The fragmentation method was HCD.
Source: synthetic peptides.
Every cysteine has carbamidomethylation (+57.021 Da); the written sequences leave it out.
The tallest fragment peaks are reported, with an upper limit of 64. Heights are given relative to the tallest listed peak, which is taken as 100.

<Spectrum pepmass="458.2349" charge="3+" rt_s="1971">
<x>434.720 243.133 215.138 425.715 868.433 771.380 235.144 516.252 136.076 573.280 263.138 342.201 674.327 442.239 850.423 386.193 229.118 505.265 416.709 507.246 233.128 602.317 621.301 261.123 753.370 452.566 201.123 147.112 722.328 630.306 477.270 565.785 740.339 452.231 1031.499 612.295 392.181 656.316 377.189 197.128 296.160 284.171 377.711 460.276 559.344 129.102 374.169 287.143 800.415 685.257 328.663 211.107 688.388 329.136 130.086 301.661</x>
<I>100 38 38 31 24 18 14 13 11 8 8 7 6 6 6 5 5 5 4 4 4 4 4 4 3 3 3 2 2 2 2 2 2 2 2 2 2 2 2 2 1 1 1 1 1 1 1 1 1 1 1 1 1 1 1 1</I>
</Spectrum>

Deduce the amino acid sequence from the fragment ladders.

Neutral precursor mass: 1371.683 Da, from m/z 458.2349 at charge 3+.

y series (read from the C-terminus; start 19.018, water plus a proton):
y1 147.112: +128.094 = K
y2 284.171: +137.059 = H
y4 442.239: +158.068 = perhaps A + S, or G + T (order unknown)
y5 573.280: +131.041 = M
y6 674.327: +101.047 = T
y7 771.380: +97.053 = P
y8 868.433: +97.053 = P
y9 1031.499: +163.066 = Y
From the last y ion up to MH+: 341.19 = a gap that this step does not resolve

b ions, from the N-terminus, starting at a proton (1.007):
b2 243.133: +242.126 = perhaps E + L/I, or K + N (order unknown)
b3 342.201: +99.068 = V
b4 505.265: +163.064 = Y
b5 602.317: +97.052 = P
b7 800.415: +198.098 = perhaps P + T (order unknown)

These steps get as far as [242.126 Da]VYPPTM[158.068 Da]HK, leaving the gaps open.

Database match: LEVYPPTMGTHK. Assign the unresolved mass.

242.126 = LE (calculated 242.127)
158.068 = GT (calculated 158.069)
Whole peptide: calculated 1371.686 Da, measured 1371.683.

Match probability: 99%
Interpreted peaks:
129.102: y1-H2O
130.086: y1-NH3
136.076: Imm-Y
147.112: y1
201.123: EV-CO internal
211.107: EV-H2O internal
215.138: a2
229.118: EV internal
233.128: YP-CO internal
235.144: VY-CO internal
243.133: b2
261.123: YP internal
263.138: VY internal
284.171: y2
287.143: y5^2+
296.160: PPT internal
328.663: y6-H2O^2+
342.201: b3
374.169: EVY-H2O internal
377.189: y7-H2O^2+
386.193: y7^2+
392.181: EVY internal
425.715: y8-H2O^2+
434.720: y8^2+
442.239: y4
452.231: precursor-H2O^3+
477.270: a4
505.265: b4
507.246: y9-H2O^2+
516.252: y9^2+
565.785: y10^2+
573.280: y5
602.317: b5
621.301: y11-H2O^2+
630.306: y11^2+
656.316: y6-H2O
674.327: y6
753.370: y7-H2O
771.380: y7
800.415: b7
850.423: y8-H2O
868.433: y8
1031.499: y9